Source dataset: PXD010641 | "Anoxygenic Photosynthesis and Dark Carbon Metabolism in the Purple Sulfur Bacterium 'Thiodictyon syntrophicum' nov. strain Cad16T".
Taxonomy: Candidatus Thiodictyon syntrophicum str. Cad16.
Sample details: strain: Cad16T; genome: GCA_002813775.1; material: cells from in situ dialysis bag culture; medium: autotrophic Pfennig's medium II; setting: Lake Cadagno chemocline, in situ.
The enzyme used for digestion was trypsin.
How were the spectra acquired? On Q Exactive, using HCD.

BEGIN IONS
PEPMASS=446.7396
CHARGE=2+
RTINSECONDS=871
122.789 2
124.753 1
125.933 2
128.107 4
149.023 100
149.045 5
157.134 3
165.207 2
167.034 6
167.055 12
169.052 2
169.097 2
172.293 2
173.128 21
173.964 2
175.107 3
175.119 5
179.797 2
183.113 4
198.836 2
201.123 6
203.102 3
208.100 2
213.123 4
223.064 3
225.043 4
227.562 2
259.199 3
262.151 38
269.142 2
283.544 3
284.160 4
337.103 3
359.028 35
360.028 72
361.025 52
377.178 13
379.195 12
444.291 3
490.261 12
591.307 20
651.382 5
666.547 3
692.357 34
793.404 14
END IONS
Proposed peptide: VTTTIDSR 0.99
Modified residues: none; Intensity explained: 32%; Backbone bonds with an ion: 7 of 7; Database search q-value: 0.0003; Protein: Penicillin-binding protein 1A (THSYN_12995, A0A2K8UGU8); Observed mass: 891.465 Da; Order taken from the database: none
Fragment matches: {"a(2)": 173.128, "y(1)": 175.119, "b(2)-H2O": 183.113, "b(2)": 201.123, "y(2)": 262.151, "b(3)-H2O": 284.160, "y(3)": 377.178, "y(4)": 490.261, "y(5)": 591.307, "y(6)": 692.357, "y(7)": 793.404}